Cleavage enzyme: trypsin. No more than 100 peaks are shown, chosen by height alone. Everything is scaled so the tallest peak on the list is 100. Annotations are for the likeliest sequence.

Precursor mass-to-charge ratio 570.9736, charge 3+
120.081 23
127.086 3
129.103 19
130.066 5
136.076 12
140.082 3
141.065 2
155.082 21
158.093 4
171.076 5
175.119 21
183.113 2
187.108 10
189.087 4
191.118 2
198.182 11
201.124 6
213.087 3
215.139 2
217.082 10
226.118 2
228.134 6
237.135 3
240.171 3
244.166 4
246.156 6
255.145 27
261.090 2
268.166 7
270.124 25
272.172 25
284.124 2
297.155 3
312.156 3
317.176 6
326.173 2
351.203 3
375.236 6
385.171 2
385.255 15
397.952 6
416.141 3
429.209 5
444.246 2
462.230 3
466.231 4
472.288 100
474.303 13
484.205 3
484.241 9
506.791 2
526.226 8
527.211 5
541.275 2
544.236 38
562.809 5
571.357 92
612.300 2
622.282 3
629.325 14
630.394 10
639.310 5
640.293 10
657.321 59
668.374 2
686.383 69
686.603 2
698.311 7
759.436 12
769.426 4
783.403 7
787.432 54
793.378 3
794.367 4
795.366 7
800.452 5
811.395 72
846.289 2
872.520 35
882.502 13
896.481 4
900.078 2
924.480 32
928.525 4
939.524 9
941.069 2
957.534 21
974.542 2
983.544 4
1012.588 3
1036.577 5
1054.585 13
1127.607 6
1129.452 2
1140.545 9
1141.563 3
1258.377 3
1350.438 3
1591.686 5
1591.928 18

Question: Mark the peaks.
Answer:
m/z 472.288: y4
m/z 811.395: b8
m/z 686.383: y6
m/z 657.321: b6
m/z 787.432: y7
m/z 544.236: b5
m/z 924.480: b9
m/z 255.145: y2-17
m/z 272.172: y2
m/z 155.082: int(PG)
m/z 957.534: y9
m/z 175.119: y1
m/z 385.255: y3
m/z 629.325: a6
m/z 1054.585: y10
m/z 882.502: y8-18
m/z 217.082: int(TD)
m/z 640.293: b6-17
m/z 187.108: int(VS)
m/z 484.241: int(PGLTD)
m/z 939.524: y9-18
m/z 1140.545: b11
m/z 526.226: b5-18
m/z 268.166: int(IPG)
m/z 783.403: a8
m/z 228.134: y4-17^2
m/z 201.124: int(SI)
m/z 527.211: b5-17
m/z 429.209: b4
m/z 1036.577: y10-18
m/z 639.310: b6-18
m/z 189.087: int(TD-28)
m/z 896.481: a9
m/z 769.426: y7-18
m/z 794.367: b8-17
m/z 158.093: y1-17
m/z 793.378: b8-18
m/z 416.141: int(GEND)
m/z 127.086: int(PG-28)
m/z 297.155: b3-18
m/z 668.374: y6-18
m/z 215.139: int(LT)
m/z 183.113: int(SI-18)
m/z 326.173: int(DIP)

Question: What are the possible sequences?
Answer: KGENDIPGLTDVSIPR (confidence 99%)

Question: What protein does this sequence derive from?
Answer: 40S ribosomal protein S6 (G4LXT2), residues 116 to 131.

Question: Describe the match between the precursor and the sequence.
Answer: Calculated m/z 570.9722 implies an error of +2.4 ppm.

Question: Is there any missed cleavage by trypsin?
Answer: 1, namely after K1.

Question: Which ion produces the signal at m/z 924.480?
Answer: The peak at m/z 924.480 is b9: the first 9 residues (KGENDIPGL), charge 1+.